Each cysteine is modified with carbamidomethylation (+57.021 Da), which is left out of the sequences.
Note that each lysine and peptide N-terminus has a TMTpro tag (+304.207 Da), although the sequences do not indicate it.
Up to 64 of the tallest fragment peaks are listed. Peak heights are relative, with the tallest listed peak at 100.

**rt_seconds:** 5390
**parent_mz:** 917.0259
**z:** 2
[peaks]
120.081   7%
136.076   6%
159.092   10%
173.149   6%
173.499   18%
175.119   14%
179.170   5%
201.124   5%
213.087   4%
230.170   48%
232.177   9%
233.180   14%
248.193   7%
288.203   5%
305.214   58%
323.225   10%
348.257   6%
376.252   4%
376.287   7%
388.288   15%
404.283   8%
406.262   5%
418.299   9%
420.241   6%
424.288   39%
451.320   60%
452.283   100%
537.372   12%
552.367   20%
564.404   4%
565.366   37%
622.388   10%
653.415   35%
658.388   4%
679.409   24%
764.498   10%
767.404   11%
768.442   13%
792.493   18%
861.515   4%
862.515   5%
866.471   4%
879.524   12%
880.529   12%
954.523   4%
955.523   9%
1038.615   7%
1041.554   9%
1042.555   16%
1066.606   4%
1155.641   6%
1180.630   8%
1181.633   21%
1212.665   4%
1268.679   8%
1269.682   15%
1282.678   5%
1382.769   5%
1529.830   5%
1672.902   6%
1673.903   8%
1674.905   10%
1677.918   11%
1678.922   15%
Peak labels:
y1	451.320
y2	552.367
y3	653.415
y4	768.442
y5	954.523
y6	1041.554
y9	1268.679
b1	452.283
b2	565.366
b3	622.388
b4	679.409
b5	792.493
b6	879.524
b8	1180.630
b6-H2O	861.515
a1	424.288
a2	537.372
a5	764.498
internal LS	201.124
imm(F)	120.081
imm(W)	159.092
tag ion	305.214
b6-H2O 13C	862.515
b6 13C	880.529
Best match: FIGGLSWDTTK (very high, 99%)
PTMs: only the fixed ones
Monoisotopic mass: 1832.0329 Da
Share of listed intensity explained: 58%
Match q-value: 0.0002
Precursor neutral mass: 1832.037 Da
Order not shown by the fragments: none

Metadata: The sample originates from Rattus norvegicus. The sample: material: whole brain. Proteins were proteolysed with trypsin. Instrument = Orbitrap Fusion; fragmentation = HCD.